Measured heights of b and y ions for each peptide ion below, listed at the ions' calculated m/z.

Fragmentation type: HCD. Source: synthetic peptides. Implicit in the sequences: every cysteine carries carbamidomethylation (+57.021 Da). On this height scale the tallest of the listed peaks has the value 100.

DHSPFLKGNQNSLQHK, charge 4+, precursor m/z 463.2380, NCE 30
{127.050, 3}[b2 2+] {147.113, 37}[y1]
{253.093, 100}[b2] {263.161, 7}[y4 2+]
{284.172, 40}[y2] {292.627, 3}[b5 2+]
{306.677, 25}[y5 2+] {340.125, 53}[b3]
{363.698, 11}[y6 2+] {375.521, 7}[b10 3+]
{385.207, 4}[y10 3+] {412.230, 32}[y3]
{437.178, 11}[b4] {441.727, 4}[b8 2+]
{442.546, 10}[b12 3+] {484.749, 6}[y8 2+]
{498.749, 39}[b9 2+] {504.276, 15}[y13 3+]
{513.260, 26}[y9 2+] {525.314, 61}[y4]
{533.286, 25}[y14 3+] {562.778, 31}[b10 2+]
{577.307, 34}[y10 2+] {584.246, 50}[b5]
{612.346, 70}[y5] {619.799, 8}[b11 2+]
{633.849, 15}[y11 2+] {663.315, 11}[b12 2+]
{697.330, 32}[b6] {707.383, 13}[y12 2+]
{726.389, 20}[y6]

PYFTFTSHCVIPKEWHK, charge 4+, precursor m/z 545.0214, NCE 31
{147.113, 82}[y1] {243.134, 15}[y5 3+]
{261.123, 84}[b2] {408.192, 15}[b3]
{412.724, 57}[y6 2+] {445.233, 13}[y10 3+]
{470.251, 23}[y3] {491.227, 27}[b8 2+]
{509.239, 25}[b4] {556.949, 19}[y13 3+]
{590.631, 18}[y14 3+] {598.816, 27}[y9 2+]
{599.294, 44}[y4] {620.776, 30}[b10 2+]
{639.654, 45}[y15 3+] {656.308, 23}[b5]
{667.345, 41}[y10 2+] {710.861, 38}[y11 2+]
{727.389, 24}[y5] {761.385, 56}[y12 2+]
{824.441, 100}[y6] {834.919, 49}[y13 2+]
{885.443, 65}[y14 2+] {1196.625, 14}[y9]

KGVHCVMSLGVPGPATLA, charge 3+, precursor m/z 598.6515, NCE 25
{203.139, 28}[y2] {304.187, 6}[y3]
{341.179, 3}[b6 2+] {406.699, 7}[b7 2+]
{422.251, 2}[b4] {450.215, 7}[b8 2+]
{472.277, 3}[y5] {506.757, 13}[b9 2+]
{529.298, 1}[y6] {535.268, 57}[b10 2+]
{582.282, 1}[b5] {584.802, 100}[b11 2+]
{626.351, 33}[y7] {633.328, 5}[b12 2+]
{661.839, 26}[b13 2+] {681.350, 3}[b6]
{710.365, 2}[b14 2+] {745.884, 22}[b15 2+]
{796.408, 41}[b16 2+] {812.391, 3}[b7]
{852.950, 3}[b17 2+] {899.423, 2}[b8]
{1012.507, 2}[b9] {1069.528, 9}[b10]
{1168.597, 35}[b11] {1322.671, 1}[b13]

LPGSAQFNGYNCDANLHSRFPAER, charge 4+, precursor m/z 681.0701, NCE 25
{175.119, 4}[y1] {211.144, 4}[b2]
{426.235, 3}[b5] {431.730, 3}[y7 2+]
{472.251, 2}[y4] {500.260, 8}[y8 2+]
{524.916, 15}[y13 3+] {554.293, 18}[b6]
{556.802, 4}[y9 2+] {562.930, 25}[y14 3+]
{613.823, 11}[y10 2+] {617.285, 13}[y15 3+]
{619.320, 3}[y5] {636.292, 11}[y16 3+]
{649.342, 28}[y11 2+] {674.306, 6}[y17 3+]
{701.362, 12}[b7] {706.855, 47}[y12 2+]
{786.870, 62}[y13 2+] {815.405, 10}[b8]
{843.892, 100}[y14 2+] {872.426, 38}[b9]
{925.424, 4}[y15 2+] {953.934, 15}[y16 2+]
{1035.489, 9}[b10] {1149.532, 4}[b11]